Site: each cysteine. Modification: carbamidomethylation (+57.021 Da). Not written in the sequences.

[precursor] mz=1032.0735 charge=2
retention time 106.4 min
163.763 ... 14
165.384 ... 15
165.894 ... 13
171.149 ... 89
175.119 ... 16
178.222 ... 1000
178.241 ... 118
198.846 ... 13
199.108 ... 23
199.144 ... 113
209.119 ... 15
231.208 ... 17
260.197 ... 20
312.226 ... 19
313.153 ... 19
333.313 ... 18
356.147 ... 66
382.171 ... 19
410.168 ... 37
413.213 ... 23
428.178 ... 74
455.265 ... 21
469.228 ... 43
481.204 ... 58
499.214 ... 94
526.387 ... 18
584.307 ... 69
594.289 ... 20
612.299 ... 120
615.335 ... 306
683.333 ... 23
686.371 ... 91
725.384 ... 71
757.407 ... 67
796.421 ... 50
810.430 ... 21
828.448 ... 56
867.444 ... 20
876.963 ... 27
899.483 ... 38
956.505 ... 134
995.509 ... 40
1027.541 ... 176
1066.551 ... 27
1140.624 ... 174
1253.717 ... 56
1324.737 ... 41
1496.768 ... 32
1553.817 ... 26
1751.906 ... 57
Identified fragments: y2 at 260.197; y5 at 615.335; y6 at 686.371; y7 at 757.407; y8 at 828.448; y9 at 899.483; y10 at 956.505; y11 at 1027.541; y12 at 1140.624; y13 at 1253.717; y14 at 1324.737; y17 at 1553.817; y19 at 1751.906; b2 at 199.144; b3 at 312.226; b9 at 810.430; a2 at 171.149; internal-PT at 199.108; internal-PTGG at 313.153; internal-PEE at 356.147; internal-PTGGD at 428.178; internal-PEEI at 469.228; internal-PTGGDA at 499.214
Ranked matches:
- VVLPTGGDAIIAGAAAAPEEIK (confidence 99%)
Mass error: +0.7 ppm
Matched intensity: 49%
Neutral mass: 2062.132 Da

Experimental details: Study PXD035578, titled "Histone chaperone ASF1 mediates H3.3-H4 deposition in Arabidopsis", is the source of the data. The sample under study is from Arabidopsis thaliana. Conditions of this sample: strain: Col-0; method: IP-MS, 140 min gradient, Orbitrap. Protease: trypsin. The data were collected using HCD fragmentation.